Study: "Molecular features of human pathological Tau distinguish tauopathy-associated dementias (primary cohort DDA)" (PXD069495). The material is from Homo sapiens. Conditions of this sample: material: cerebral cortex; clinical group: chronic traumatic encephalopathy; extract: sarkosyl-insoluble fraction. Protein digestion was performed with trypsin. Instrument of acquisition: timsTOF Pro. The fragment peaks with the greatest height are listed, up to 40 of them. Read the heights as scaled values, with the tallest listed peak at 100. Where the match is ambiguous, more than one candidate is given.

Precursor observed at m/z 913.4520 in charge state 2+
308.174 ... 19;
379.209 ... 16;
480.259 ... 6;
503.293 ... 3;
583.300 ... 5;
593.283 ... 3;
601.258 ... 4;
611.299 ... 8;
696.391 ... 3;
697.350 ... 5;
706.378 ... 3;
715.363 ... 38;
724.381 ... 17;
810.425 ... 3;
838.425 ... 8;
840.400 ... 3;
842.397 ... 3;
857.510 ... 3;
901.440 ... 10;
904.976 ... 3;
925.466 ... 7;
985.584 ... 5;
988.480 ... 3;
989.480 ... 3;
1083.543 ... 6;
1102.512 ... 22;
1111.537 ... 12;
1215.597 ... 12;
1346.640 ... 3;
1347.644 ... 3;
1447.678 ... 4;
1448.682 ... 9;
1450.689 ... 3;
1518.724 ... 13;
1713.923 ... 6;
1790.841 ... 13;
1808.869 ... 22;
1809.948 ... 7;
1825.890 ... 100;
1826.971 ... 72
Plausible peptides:
1) GHLATMLNSWPEDNIK (confidence 99%)
Modifications: none
Monoisotopic mass: 1824.8829 Da
Error: +3.6 ppm
Intensity explained: 69%
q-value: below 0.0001
Source protein: NADP-dependent malic enzyme, mitochondrial (ME3, Q16798)
Order not shown by the fragments: G1-L3, P11-I15
Interpreted peaks: b3 = 308.174; b4 = 379.209; b5 = 480.259; a6 = 583.300; b6-H2O = 593.283; b6 = 611.299; a7 = 696.391; y6-H2O = 697.350; b7-H2O = 706.378; y6 = 715.363; b7 = 724.381; a8 = 810.425; b8 = 838.425; b15²⁺ = 840.400; y7 = 901.440; b9 = 925.466; y8 = 988.480; y8+i = 989.480; a10 = 1083.543; y9 = 1102.512; b10 = 1111.537; y10 = 1215.597; y11 = 1346.640; y11+i = 1347.644; y12 = 1447.678; y13 = 1518.724; parent = 1825.890